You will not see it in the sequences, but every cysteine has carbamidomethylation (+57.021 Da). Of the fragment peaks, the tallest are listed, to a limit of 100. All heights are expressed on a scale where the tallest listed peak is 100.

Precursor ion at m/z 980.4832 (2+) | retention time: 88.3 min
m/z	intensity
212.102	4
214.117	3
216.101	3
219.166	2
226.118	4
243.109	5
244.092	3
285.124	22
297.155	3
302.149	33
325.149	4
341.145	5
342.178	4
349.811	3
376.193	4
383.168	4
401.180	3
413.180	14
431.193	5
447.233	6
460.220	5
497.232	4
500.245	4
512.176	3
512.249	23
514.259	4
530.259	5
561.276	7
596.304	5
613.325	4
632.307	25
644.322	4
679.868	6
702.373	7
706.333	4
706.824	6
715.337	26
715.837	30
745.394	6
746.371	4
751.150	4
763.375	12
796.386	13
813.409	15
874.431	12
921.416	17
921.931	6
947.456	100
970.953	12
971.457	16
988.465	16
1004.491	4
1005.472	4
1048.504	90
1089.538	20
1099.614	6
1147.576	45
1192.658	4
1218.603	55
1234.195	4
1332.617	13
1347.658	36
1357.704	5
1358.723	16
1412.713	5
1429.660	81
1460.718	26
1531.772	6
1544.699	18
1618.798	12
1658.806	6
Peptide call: VNQSALEAVTPSPSFQ(+0.98)QR (possible); or VNQSALEAVTPSPSFQQ(+0.98)R (possible)
The fragments leave the site open.
Taxon: Homo sapiens
Measured neutral mass: 1958.952 Da
Peak annotations, assuming the first: b2 (214.117), internal NQ (243.109), b3-NH3 (325.149), b3 (342.178), internal NQSA (401.180), b5 (500.245), y4-H2O (561.276), b6-NH3 (596.304), b6 (613.325), y6 (763.375), b8-NH3 (796.386), b8 (813.409), y8 (947.456), y9 (1048.504), y10 (1147.576), y11 (1218.603), y12 (1347.658), y13 (1460.718), y14 (1531.772), y15 (1618.798)

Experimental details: Sample source (organism): Homo sapiens. The sample: run type: fraction series; material: cell lysate tryptic digest; method: 2D SCX-RP UHPLC-MS/MS, long gradients; fraction: SCX 20 mM salt step. Proteins were digested with trypsin. Precursor fragmentation: HCD.